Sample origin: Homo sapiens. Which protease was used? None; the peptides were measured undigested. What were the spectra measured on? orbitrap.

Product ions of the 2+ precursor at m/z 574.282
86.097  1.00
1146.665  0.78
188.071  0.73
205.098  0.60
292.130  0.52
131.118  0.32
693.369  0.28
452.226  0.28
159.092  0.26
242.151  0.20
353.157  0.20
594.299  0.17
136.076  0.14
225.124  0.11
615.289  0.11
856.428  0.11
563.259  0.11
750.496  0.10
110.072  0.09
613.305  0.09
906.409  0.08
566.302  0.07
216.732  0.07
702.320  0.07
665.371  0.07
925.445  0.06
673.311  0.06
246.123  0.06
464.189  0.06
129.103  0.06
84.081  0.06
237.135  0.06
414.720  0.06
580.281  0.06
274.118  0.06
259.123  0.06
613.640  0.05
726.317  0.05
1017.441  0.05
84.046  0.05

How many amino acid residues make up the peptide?
Its length is 9 residues.

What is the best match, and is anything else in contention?
LQNTHVYSW
ID confidence: 0.99

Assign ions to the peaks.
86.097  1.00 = L/I immonium
1146.665  0.78 = unknown
188.071  0.73 = unknown
205.098  0.60 = y1+
292.130  0.52 = y2+
131.118  0.32 = unknown
693.369  0.28 = b6+
452.226  0.28 = int NTHV
159.092  0.26 = W immonium
242.151  0.20 = b2+
353.157  0.20 = int NTH
594.299  0.17 = b5+
136.076  0.14 = Y immonium
225.124  0.11 = b2-NH3+
615.289  0.11 = unknown
856.428  0.11 = b7+
563.259  0.11 = unknown
750.496  0.10 = unknown
110.072  0.09 = H immonium
613.305  0.09 = unknown
906.409  0.08 = y7+
566.302  0.07 = a5+
216.732  0.07 = unknown
702.320  0.07 = unknown
665.371  0.07 = a6+
925.445  0.06 = unknown
673.311  0.06 = y5-H2O+
246.123  0.06 = unknown
464.189  0.06 = unknown
129.103  0.06 = unknown
84.081  0.06 = unknown
237.135  0.06 = int HV
414.720  0.06 = unknown
580.281  0.06 = unknown
274.118  0.06 = y2-H2O+
259.123  0.06 = unknown
613.640  0.05 = unknown
726.317  0.05 = unknown
1017.441  0.05 = y8-NH3+
84.046  0.05 = Q-NH3 immonium

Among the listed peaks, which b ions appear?
b2, b5, b6 and b7.

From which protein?
E3 ubiquitin ligase TRAF3IP2 (TRAF3IP2, O43734), residues 533 to 541.